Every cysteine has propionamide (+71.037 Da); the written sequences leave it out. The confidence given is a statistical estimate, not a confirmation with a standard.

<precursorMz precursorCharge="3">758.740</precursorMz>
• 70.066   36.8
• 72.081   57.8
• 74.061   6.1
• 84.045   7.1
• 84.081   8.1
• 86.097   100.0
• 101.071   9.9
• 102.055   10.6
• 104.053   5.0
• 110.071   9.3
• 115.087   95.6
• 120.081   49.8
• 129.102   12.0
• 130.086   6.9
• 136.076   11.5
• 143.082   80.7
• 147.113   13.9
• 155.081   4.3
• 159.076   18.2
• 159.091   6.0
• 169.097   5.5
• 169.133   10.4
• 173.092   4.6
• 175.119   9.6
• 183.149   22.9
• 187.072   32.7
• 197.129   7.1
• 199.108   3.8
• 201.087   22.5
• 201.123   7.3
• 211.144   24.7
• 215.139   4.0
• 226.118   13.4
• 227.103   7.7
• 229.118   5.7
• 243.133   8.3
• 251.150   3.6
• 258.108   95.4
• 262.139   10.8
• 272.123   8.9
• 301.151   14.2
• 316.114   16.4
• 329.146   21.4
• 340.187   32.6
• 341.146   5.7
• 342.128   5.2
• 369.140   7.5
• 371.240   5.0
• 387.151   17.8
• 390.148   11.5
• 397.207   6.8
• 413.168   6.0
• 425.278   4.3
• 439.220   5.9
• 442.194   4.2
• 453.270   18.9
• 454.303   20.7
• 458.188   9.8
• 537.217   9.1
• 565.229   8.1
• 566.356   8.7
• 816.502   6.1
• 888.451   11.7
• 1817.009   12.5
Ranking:
1) AADAEPLEIILHLPLLCEDK	highly likely
PTMs: only the fixed ones
Theoretical neutral mass: 2273.1977 Da
Share of listed intensity explained: 73%
Protein match: NHP2-like protein 1 (SNU13, P55769)
Protein positions: 57-76
Organism: Homo sapiens
Observed mass: 2273.198 Da
Specificity: one end was not made by the enzyme
Matched peaks: immonium P = 70.066; y1²⁺ = 74.061; immonium E-H2O = 84.045; immonium K-NH3 = 84.081; immonium L/I = 86.097; immonium E = 102.055; immonium H = 110.071; a2 = 115.087; y1-H2O = 129.102; y1-NH3 = 130.086; b2 = 143.082; y1 = 147.113; int(AD-CO) = 159.076; int(AE-CO) = 173.092; int(PL-CO) = 183.149; int(AD) = 187.072; int(EP-CO) = 199.108; int(AE) = 201.087; int(PL) = 211.144; int(LE-CO) = 215.139; int(EP) = 227.103; int(LE) = 243.133; int(LH) = 251.150; b3 = 258.108; y2 = 262.139; a4 = 301.151; int(DAE) = 316.114; b4 = 329.146; int(EPL) = 340.187; int(ADAE) = 387.151; int(DAEP) = 413.168; int(PLEI) = 453.270; b5 = 458.188; y4 = 565.229; int(PLEII) = 566.356; y7 = 888.451; y15 = 1817.009

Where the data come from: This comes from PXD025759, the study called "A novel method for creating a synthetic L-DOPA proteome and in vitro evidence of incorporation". Organism: Homo sapiens. The sample: strain: SH-SY5Y; material: cell lysate tryptic digest (pooled, untreated cells); treatment: none (unconverted control digest); dose: none. Digest: trypsin. Spectra from Q Exactive.